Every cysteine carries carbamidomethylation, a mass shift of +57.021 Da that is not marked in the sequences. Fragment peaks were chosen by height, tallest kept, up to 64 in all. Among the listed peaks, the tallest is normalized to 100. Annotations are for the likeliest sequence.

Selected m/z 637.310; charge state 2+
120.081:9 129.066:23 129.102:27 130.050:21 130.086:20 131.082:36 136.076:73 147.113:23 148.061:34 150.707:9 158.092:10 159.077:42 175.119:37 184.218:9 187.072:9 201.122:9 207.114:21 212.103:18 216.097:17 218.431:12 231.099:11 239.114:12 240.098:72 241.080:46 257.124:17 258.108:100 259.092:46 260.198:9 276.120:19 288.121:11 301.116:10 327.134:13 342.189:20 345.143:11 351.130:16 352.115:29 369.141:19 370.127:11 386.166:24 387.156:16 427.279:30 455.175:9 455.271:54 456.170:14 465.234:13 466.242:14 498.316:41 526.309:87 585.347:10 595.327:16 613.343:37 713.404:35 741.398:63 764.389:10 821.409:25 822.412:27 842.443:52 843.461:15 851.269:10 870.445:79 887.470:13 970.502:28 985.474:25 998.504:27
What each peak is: 148.06 y1 +E, 276.12 y2 +Q, 342.19 b3 +RNA, 455.27 b4 +L, 526.31 b5 +A, 613.34 b6 +S, 741.40 b7 +Q, 870.45 b8 +E, 998.50 b9 +Q, 130.05 y1-H2O, 258.11 y2-H2O, 259.09 y2-NH3, 386.17 y3-H2O, 387.16 y3-NH3, 595.33 b6-H2O, 427.28 a4, 498.32 a5, 585.35 a6, 713.40 a7, 842.44 a8, 970.50 a9, 345.14 internal SQE
Best match: RNALASQEQQE
Confidence in the match: secure, 99%
Could also be: none found
Mods: none | Calculated monoisotopic mass: 1272.6058 Da | Share of listed intensity explained: 50% | Bond coverage: 8 of 10 | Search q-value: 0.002 | Source protein: Ribosomal protein L19 (KXV57_007576, A0A9P8NFB3) | Precursor neutral mass: 1272.605 Da | Order not shown by the fragments: R1-A3

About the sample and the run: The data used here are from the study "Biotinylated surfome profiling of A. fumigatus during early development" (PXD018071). The sample was taken from Aspergillus fumigatus CEA10. Conditions of this sample: strain: CEA10; extract: SDS buffer extract. Digested with trypsin. The spectra were recorded on Q Exactive HF.